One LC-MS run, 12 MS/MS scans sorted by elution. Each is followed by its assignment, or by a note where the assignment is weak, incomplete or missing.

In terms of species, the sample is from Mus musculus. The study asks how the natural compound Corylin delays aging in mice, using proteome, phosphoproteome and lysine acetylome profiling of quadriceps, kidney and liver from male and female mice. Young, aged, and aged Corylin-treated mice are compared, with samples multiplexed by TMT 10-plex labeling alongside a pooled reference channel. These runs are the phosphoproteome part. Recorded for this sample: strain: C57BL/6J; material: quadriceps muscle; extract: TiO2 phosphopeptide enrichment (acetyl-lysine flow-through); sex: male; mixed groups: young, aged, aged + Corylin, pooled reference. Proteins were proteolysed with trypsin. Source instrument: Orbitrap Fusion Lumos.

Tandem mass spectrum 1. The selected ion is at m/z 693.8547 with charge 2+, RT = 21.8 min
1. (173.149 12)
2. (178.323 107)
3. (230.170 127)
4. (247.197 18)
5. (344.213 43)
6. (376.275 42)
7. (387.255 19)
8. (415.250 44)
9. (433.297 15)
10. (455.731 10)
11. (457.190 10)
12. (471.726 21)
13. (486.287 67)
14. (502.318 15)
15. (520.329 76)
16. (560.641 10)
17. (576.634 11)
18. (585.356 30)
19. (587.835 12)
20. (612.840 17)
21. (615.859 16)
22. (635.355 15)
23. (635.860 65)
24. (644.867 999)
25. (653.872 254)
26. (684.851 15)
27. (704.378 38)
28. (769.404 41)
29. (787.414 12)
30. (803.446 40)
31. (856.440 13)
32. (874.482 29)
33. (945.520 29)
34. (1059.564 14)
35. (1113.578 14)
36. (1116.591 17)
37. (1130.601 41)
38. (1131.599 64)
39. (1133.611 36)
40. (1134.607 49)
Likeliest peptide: [+229.1629]-NAAVS[+79.9663]DSGK[+229.1629]
How sure: firm
Bonds covered: 8 of 8; Residues the ladder does not order: none
Annotation:
tag ion 230.17
b1 344.21
y1 376.28
a2 387.26
b2 415.25
y2 433.30
b3 486.29
y3-H2O 502.32
y3 520.33
b4 585.36
y4 635.36
p-H3PO4^2 644.87
p-H2O^2 684.85
y5-H3PO4 704.38
b6-H3PO4 769.40
y6-H3PO4 803.45
b7-H3PO4 856.44
y7-H3PO4 874.48
y8-H3PO4 945.52

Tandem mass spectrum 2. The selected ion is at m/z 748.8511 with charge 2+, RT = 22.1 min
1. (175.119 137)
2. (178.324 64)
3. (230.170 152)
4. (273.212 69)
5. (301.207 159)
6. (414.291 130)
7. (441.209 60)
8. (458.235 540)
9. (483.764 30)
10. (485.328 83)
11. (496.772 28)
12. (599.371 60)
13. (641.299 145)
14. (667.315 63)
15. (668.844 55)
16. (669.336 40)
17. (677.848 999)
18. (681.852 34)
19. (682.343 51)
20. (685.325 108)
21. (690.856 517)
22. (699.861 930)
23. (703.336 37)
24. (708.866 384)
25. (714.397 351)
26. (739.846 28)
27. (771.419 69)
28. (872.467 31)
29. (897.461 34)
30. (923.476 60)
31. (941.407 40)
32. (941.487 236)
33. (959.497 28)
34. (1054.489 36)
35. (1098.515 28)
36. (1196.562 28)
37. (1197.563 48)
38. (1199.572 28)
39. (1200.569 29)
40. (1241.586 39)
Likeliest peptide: [+229.1629]-ALANDGTS[+79.9663]PGER
How sure: firm
Bonds covered: 9 of 11; Residues the ladder does not order: P9-E11
Annotation:
y1 175.12
tag ion 230.17
a1 273.21
b1 301.21
b2 414.29
y4-NH3 441.21
y4 458.24
b3 485.33
b4 599.37
y7-H3PO4 685.33
p-H3PO4^2 699.86
b5 714.40
p-H2O^2 739.85
b6 771.42
b7 872.47
b8-H3PO4 941.49
y11-H3PO4 1098.52

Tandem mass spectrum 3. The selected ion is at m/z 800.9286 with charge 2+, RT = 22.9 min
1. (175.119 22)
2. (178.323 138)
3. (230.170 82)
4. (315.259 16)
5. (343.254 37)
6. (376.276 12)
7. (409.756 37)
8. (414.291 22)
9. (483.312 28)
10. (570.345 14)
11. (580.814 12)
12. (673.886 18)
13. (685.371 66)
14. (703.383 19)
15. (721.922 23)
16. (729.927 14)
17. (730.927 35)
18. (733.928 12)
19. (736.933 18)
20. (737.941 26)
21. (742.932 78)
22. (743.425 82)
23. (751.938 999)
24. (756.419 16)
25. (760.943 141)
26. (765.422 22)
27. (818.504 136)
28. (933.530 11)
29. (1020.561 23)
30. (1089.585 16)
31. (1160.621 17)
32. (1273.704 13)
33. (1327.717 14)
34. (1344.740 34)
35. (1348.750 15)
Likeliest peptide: [+229.1629]-LAS[+79.9663]SDK[+229.1629]GQTR
How sure: firm
Bonds covered: 6 of 9; Residues the ladder does not order: K6-T9
Annotation:
y1 175.12
tag ion 230.17
a1 315.26
b1 343.25
y5^2 409.76
b2 414.29
b3-H3PO4 483.31
b4-H3PO4 570.35
y9-H3PO4^2 580.81
b5-H3PO4 685.37
p-H3PO4^2 751.94
y5 818.50
y6 933.53
y7 1020.56
y8-H3PO4 1089.59
y9-H3PO4 1160.62

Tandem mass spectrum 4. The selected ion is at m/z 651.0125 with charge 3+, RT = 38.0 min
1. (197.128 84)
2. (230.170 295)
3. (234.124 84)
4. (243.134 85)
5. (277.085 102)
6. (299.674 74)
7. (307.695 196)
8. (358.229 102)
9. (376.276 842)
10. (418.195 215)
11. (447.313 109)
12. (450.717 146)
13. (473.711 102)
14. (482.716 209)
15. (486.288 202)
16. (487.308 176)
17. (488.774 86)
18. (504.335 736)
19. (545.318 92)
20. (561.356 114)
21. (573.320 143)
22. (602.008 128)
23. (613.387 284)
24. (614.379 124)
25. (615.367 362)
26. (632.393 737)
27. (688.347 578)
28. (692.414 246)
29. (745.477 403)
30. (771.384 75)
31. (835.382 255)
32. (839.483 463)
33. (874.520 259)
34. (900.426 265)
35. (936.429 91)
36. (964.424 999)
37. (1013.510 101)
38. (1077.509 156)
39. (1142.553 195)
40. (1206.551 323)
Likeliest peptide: [+229.1629]-QQSDM[+15.9949]ELEIQQK[+229.1629]
How sure: firm
Bonds covered: 11 of 11; Residues the ladder does not order: none
Annotation:
tag ion 230.17
internal EL 243.13
internal M[+15.9949]E 277.09
b1 358.23
y1 376.28
b2 486.29
y2-NH3 487.31
y2 504.34
b3 573.32
y3-H2O 614.38
y3-NH3 615.37
y3 632.39
b4 688.35
y4 745.48
b5-CH4SO 771.38
b5 835.38
y5 874.52
b6-CH4SO 900.43
a6 936.43
b6 964.42
b7-CH4SO 1013.51
b7 1077.51
b8-CH4SO 1142.55
b8 1206.55

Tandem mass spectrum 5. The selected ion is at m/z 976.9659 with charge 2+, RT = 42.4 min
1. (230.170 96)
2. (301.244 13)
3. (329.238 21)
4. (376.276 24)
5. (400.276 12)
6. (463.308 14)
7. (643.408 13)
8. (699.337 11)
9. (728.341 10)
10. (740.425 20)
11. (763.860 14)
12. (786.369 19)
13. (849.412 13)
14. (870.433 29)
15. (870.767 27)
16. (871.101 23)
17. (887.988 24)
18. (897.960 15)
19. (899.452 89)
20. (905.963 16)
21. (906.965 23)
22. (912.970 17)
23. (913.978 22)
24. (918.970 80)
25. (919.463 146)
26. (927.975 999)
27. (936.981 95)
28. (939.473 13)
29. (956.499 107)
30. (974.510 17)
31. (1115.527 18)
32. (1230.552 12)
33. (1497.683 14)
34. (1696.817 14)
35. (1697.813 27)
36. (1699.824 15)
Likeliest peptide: [+229.1629]-VAS[+79.9663]RDTDLSC[+45.9877]SSK[+229.1629]
How sure: firm
Bonds covered: 9 of 12; Residues the ladder does not order: S3-R4, T6-D7, C10-S11
Annotation:
tag ion 230.17
a1 301.24
b1 329.24
y1 376.28
b2 400.28
y2 463.31
y4 699.34
y11-H3PO4^2 728.34
b5-H3PO4 740.43
y12-H3PO4^2 763.86
y5 786.37
y6 899.45
p-H3PO4^2 927.98
b7-H3PO4 956.50
y8 1115.53
y9 1230.55

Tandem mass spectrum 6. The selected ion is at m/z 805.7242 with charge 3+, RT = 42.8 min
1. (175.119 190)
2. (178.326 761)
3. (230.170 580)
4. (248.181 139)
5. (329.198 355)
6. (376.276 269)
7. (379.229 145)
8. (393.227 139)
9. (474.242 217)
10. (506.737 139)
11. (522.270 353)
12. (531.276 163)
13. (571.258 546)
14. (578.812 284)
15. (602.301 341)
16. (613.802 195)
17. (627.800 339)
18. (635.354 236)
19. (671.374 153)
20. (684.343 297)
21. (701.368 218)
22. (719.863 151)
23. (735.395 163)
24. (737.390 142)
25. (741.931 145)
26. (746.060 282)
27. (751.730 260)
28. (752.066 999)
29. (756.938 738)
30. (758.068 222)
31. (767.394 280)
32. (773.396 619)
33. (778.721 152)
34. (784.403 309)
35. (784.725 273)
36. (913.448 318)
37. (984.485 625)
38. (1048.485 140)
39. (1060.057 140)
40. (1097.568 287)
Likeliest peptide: [+229.1629]-TRTS[+79.9663]QEELLAEM[+15.9949]VQGQNR
How sure: fair
Also possible: [+229.1629]-T[+79.9663]RTSQEELLAEM[+15.9949]VQGQNR, speculative; [+229.1629]-TRT[+79.9663]SQEELLAEM[+15.9949]VQGQNR, speculative
Same sequence; the site is what is uncertain.
Annotation, assuming the first:
y1 175.12
tag ion 230.17
b4-H3PO4^2 329.20
b5-H3PO4^2 393.23
y4 474.24
b6^2 506.74
b7-H3PO4^2 522.27
b7^2 571.26
b8-H3PO4^2 578.81
y5 602.30
b8^2 627.80
b9-H3PO4^2 635.35
b9^2 684.34
y6 701.37
b10^2 719.86
b11-H3PO4^2 735.40
y7-CH4SO 784.40
y8-CH4SO 913.45
y9-CH4SO 984.49
y9 1048.49
y10-CH4SO 1097.57

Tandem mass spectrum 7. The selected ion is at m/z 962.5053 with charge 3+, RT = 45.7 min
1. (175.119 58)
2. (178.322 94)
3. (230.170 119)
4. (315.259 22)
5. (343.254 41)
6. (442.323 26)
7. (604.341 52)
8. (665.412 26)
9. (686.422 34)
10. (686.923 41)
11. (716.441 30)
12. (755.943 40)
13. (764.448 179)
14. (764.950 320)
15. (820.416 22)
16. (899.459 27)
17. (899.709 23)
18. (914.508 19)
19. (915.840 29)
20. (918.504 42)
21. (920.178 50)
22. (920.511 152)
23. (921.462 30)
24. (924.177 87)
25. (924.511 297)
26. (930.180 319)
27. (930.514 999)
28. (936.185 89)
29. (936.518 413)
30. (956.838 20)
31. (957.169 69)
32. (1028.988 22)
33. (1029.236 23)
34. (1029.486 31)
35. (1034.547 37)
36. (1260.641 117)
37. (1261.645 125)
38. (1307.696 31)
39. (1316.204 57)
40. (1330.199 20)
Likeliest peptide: [+229.1629]-LVK[+229.1629]EESARSS[+79.9663]PELTSESLTQR
How sure: fair
Also possible: [+229.1629]-LVK[+229.1629]EESARS[+79.9663]SPELTSESLTQR, speculative
Same sequence; the site is what is uncertain.
Annotation, assuming the first:
y1 175.12
tag ion 230.17
a1 315.26
b1 343.25
b2 442.32
y5 604.34
b8^2 686.42
b8^2 M+1 686.92
b10-H3PO4^2 764.45
b10-H3PO4^2 M+1 764.95
y7 820.42
y8 921.46
p-NH3^3 956.84
y9 1034.55
y11 1260.64
y11 M+1 1261.65

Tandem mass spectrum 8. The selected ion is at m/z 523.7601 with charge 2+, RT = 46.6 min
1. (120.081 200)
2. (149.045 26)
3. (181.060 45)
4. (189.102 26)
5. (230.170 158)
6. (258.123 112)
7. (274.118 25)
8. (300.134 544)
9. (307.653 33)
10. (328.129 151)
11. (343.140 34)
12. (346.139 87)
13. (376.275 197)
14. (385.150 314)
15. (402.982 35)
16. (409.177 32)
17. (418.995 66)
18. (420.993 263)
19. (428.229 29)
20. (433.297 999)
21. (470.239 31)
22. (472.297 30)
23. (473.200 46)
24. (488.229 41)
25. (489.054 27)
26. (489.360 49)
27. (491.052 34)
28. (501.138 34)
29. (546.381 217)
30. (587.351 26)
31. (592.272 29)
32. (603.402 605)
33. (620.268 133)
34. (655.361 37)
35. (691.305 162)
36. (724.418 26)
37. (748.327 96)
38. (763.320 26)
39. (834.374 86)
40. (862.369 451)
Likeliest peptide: [+42.0106]-SS[+79.9663]FGIGK[+229.1629]
How sure: tentative
Also possible: [+42.0106]-S[+79.9663]SFGIGK[+229.1629], tentative
Same sequence; the site is what is uncertain.
Annotation, assuming the first:
imm(F) 120.08
tag ion 230.17
b3-H3PO4 346.14
y1 376.28
y2 433.30
b4 501.14
y3 546.38
y4 603.40

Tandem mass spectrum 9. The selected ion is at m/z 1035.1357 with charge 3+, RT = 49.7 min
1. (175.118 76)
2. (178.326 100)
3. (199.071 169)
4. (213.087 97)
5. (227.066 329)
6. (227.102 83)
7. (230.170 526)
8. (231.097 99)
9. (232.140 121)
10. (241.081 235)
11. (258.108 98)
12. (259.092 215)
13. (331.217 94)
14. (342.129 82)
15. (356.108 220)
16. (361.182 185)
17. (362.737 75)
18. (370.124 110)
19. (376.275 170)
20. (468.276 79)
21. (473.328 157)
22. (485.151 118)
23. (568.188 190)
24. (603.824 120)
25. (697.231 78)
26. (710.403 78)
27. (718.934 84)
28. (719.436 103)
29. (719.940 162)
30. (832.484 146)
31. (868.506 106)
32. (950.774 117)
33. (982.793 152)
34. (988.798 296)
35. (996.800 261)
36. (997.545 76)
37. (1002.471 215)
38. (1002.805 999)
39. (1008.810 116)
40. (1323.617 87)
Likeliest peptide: [+229.1629]-THIEQRPDC[+45.9877]SSFVIESAERS[+79.9663]DEGR
How sure: speculative
Also possible: [+229.1629]-THIEQRPDC[+45.9877]SS[+79.9663]FVIESAERSDEGR, speculative; [+229.1629]-THIEQRPDC[+45.9877]SSFVIES[+79.9663]AERSDEGR, speculative; [+229.1629]-THIEQRPDC[+45.9877]S[+79.9663]SFVIESAERSDEGR, speculative
Same sequence; the site is what is uncertain.
Annotation, assuming the first:
y1 175.12
tag ion 230.17
y2 232.14
b1 331.22
y3 361.18
b2 468.28
b8^2 603.82
b4 710.40
p-H3PO4^3 1002.47

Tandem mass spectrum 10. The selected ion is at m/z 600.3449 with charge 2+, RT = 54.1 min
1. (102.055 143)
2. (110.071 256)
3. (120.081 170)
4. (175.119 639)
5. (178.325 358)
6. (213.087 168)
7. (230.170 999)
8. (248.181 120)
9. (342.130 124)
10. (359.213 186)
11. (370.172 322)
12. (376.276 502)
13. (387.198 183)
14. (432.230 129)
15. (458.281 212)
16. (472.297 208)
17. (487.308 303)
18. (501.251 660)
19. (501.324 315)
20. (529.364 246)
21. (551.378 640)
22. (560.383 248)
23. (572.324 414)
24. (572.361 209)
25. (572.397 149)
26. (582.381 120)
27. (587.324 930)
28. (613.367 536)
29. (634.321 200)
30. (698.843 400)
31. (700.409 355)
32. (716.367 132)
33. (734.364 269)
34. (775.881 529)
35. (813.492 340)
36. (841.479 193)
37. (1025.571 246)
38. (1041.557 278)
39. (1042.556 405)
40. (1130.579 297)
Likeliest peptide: [+229.1629]-EIDILPDR
How sure: firm
Bonds covered: 6 of 7; Residues the ladder does not order: P6-D7
Annotation:
imm(E) 102.06
y1 175.12
tag ion 230.17
b1 359.21
y3-NH3 370.17
y3 387.20
b2 472.30
b3 587.32
y5 613.37
b4 700.41
b5 813.49
y7 841.48
b7 1025.57

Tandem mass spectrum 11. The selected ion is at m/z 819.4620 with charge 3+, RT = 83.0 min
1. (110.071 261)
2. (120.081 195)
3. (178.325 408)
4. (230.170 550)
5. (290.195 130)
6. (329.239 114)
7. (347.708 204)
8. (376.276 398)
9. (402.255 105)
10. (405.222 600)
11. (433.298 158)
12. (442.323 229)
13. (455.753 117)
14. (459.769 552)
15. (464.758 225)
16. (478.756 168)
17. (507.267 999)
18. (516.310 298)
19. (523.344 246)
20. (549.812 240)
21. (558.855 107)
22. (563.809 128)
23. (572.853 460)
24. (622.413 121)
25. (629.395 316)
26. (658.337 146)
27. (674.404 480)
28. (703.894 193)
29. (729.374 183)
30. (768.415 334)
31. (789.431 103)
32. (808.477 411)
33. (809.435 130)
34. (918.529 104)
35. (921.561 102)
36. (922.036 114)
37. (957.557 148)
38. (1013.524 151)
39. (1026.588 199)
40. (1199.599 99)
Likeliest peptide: [+229.1629]-TK[+229.1629]DDIIIC[+45.9877]EIGEVFK[+229.1629]
How sure: firm
Bonds covered: 11 of 14; Residues the ladder does not order: T1-D3, G11-E12
Annotation:
imm(F) 120.08
tag ion 230.17
y1 376.28
b3^2 402.26
b4^2 459.77
b5^2 516.31
y2 523.34
b6^2 572.85
y3 622.41
b7^2 629.40
b8^2 703.89
b9^2 768.42
y5 808.48
b4 918.53
y6 921.56
y8 1199.60

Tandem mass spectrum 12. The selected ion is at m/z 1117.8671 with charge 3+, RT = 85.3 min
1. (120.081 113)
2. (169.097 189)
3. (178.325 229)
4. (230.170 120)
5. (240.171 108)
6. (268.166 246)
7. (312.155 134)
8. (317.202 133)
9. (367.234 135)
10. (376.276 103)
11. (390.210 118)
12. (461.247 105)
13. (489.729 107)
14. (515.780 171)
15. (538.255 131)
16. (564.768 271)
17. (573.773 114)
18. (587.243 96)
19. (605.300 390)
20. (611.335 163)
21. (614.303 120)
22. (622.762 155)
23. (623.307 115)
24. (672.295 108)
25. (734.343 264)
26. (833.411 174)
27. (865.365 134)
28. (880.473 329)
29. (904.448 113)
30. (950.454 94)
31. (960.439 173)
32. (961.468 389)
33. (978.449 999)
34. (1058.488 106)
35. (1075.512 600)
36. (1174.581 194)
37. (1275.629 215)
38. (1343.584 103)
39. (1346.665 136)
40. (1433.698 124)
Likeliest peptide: [+229.1629]-SPS[+79.9663]QSS[+79.9663]LPAVVVETFSATVNGAVEGSAGTGR
How sure: tentative
Also possible: [+229.1629]-SPSQS[+79.9663]S[+79.9663]LPAVVVETFSATVNGAVEGSAGTGR, speculative; [+229.1629]-SPS[+79.9663]QS[+79.9663]SLPAVVVETFSATVNGAVEGSAGTGR, speculative
Same sequence; the site is what is uncertain.
Annotation, assuming the first:
imm(F) 120.08
internal PA 169.10
tag ion 230.17
internal PAV 268.17
b1 317.20
internal PAVV 367.23
y4 390.21
y5 461.25
y12^2 538.26
y7 605.30
b4-H3PO4 611.34
y8 734.34
y9 833.41
b6-H3PO4 865.37
y10 904.45
y11 961.47
b7-H3PO4 978.45
y12-NH3 1058.49
y12 1075.51
y13 1174.58
y14 1275.63
b10 1343.58
y15 1346.67
y16 1433.70